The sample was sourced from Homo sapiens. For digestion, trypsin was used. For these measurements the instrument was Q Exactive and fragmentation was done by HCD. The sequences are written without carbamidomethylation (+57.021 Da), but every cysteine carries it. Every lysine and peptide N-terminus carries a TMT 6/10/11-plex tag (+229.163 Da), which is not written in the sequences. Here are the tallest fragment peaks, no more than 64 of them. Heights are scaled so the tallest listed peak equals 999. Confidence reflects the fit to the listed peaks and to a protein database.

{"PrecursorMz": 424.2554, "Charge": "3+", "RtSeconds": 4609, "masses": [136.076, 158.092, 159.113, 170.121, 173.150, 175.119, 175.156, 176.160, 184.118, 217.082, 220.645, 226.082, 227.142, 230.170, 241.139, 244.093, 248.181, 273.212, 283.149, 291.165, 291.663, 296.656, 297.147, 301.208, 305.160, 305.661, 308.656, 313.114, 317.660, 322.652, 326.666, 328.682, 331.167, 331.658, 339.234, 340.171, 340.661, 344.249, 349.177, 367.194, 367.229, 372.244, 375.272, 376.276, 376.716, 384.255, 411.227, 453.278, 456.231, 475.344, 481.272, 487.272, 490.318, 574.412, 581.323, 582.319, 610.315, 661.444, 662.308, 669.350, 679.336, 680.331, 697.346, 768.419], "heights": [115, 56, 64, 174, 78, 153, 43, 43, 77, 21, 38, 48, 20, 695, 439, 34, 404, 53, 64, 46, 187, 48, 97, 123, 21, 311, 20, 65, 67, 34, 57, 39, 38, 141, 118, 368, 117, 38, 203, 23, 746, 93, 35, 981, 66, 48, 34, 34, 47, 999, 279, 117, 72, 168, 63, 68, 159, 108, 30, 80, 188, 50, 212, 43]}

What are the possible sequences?
1. HNESVVK (secure)

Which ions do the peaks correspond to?
ion	m/z
y1	376.276
y2	475.344
y3	574.412
y4	661.444
b1	367.229
b1++	184.118
b2	481.272
b2++	241.139
b3	610.315
b3++	305.661
b4	697.346
b4++	349.177
b3-H2O++	296.656
b3-NH3++	297.147
b4-H2O	679.336
b4-H2O++	340.171
b4-NH3++	340.661
a1	339.234
a2	453.278
a3	582.319
a4	669.350
ES internal	217.082
NE-H2O internal	226.082
NE internal	244.093
intact tag	230.170

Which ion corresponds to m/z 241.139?
m/z 241.139 is b2++: the first 2 residues (HN), charge 2+.

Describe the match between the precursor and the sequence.
We calculate m/z 424.2555, so the error is -0.2 ppm.

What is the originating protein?
26S proteasome non-ATPase regulatory subunit 14 (PSMD14, O00487), residues 240 to 246.

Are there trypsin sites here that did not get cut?
No site was missed.